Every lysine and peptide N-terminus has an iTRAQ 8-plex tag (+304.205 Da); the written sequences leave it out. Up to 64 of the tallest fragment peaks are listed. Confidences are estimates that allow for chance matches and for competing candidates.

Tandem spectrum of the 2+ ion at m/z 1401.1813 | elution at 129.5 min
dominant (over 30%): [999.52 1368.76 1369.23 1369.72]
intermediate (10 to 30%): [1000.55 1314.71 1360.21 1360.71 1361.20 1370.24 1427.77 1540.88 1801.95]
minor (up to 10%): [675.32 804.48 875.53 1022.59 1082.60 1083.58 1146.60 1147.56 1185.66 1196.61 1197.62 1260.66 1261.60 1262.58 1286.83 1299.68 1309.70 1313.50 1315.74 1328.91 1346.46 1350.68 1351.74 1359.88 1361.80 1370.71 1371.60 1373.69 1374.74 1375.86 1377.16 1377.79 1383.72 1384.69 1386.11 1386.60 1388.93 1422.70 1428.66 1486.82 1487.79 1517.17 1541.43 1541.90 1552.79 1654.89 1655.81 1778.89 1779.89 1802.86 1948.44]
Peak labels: 675.32 y5; 999.52 y8 +PNL; 1146.60 y9 +M(ox); 1260.66 y10 +N; 1373.69 y11 +L; 1486.82 y12 +I; 1778.89 y14 +YE; 804.48 b4; 875.53 b5 +A; 1022.59 b6 +F; 1185.66 b7 +Y; 1314.71 b8 +E; 1427.77 b9 +I; 1540.88 b10 +L; 1654.89 b11 +N; 1801.95 b12 +M(ox); 1286.83 a8; 1000.55 y8+i; 1147.56 y9+i; 1261.60 y10+i; 1315.74 b8+i; 1374.74 y11+i; 1428.66 b9+i; 1487.79 y12+i; 1655.81 b11+i; 1779.89 y14+i; 1802.86 b12+i
Leading candidate: EQQNAFYEILNM(ox)PNLNEEQR at M+1 (fairly confident)
Modified residues: oxidation on M12; Calculated monoisotopic mass: 2799.3441 Da; Bonds covered: 10 of 19; Residues whose order the peaks leave open: E1-N4, P13-L15, N16-R20

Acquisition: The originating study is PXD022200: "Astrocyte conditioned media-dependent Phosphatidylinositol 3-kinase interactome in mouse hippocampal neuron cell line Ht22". The sample comes from Mus musculus. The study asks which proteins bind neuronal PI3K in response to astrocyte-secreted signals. The sample was digested using trypsin. Data were collected with CID fragmentation on Orbitrap Fusion. The fragment scans are low resolution (about ±0.5 m/z).